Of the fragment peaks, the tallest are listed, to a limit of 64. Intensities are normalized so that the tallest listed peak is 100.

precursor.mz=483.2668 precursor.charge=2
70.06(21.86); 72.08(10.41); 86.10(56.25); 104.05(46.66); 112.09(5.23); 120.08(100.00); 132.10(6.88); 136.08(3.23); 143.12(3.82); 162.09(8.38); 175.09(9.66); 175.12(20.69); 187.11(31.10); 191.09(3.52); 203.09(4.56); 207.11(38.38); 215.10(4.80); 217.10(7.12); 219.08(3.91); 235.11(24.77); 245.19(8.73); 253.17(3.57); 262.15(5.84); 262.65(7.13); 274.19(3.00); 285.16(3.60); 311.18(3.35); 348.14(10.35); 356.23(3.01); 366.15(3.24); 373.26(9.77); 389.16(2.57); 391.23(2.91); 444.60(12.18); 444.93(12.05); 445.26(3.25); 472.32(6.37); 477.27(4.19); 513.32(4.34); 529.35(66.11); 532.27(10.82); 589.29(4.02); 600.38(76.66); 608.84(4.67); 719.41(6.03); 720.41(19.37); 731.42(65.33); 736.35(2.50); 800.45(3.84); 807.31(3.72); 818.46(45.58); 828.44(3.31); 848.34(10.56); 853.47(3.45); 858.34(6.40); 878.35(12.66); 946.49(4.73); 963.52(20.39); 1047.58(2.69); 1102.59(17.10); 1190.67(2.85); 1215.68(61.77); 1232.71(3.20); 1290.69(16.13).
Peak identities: 175.12 -> y1, 274.19 -> y2, 373.26 -> y3, 472.32 -> y4, 529.35 -> y5, 600.38 -> y6, 731.42 -> y7, 818.46 -> y8, 235.11 -> b2, 366.15 -> b3, 356.23 -> y3-NH3, 800.45 -> y8-H2O, 217.10 -> b2-H2O, 348.14 -> b3-H2O, 207.11 -> a2, 175.09 -> internal MA-CO, 191.09 -> internal SM-CO, 203.09 -> internal MA, 219.08 -> internal SM, 72.08 -> imm. V, 104.05 -> imm. M, 112.09 -> imm. R-NH3, 120.08 -> imm. F
Peptide matches:
1. FSMAGVVVR [99%]
Mods: none
Elemental formula: C43H72N12O11S
Calculated mass: 964.5164 Da
Precursor mass error: +2.7 ppm
Explained intensity: 57%
Bond coverage: 8 of 8
Protein: Heterogeneous nuclear ribonucleoprotein M (HNRNPM, P52272)
Organism: Homo sapiens
Precursor neutral mass: 964.519 Da
Order not shown by the fragments: none

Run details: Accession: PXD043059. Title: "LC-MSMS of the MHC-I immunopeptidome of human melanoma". This one is from Homo sapiens. The sample: extract: MHC class I immunoprecipitated peptides. No protease digestion was performed before the peptides were measured. Spectrometer: orbitrap.